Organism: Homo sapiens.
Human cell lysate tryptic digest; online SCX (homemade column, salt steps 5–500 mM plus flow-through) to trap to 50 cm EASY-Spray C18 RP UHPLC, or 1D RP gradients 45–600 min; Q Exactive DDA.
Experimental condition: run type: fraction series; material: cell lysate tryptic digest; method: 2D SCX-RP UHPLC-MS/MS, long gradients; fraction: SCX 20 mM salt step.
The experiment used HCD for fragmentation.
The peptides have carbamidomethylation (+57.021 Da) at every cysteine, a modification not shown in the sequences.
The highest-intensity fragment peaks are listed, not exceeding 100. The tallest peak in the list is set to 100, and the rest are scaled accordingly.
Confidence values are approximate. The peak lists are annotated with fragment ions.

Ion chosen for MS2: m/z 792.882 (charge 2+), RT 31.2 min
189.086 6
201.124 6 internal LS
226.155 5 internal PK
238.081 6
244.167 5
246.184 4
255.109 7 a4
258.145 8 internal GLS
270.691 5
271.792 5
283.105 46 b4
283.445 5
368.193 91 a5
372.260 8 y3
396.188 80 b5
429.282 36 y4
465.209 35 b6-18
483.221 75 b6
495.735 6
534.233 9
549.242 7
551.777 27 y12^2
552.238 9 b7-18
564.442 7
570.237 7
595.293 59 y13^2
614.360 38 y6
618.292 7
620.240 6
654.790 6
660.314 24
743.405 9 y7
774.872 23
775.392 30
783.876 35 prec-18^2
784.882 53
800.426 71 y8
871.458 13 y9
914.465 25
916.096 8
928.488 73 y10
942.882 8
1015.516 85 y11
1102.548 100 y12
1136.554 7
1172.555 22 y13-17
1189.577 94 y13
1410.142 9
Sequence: [Gln->pyro-Glu]-QGGGLSSSGAGEGQGPKK (confident, 99%)
PTMs: cyclisation to pyroglutamate on the N-terminus
Molecular formula: C64H105N21O26
Monoisotopic mass: 1583.7540 Da
Matched intensity: 79%
Protein match: Bifunctional glutamate/proline--tRNA ligase (EPRS1, P07814)
Location: 993-1010
Protein's organism: Homo sapiens
Residues whose order the peaks leave open: Q1-G4, G13-Q14, P16-K18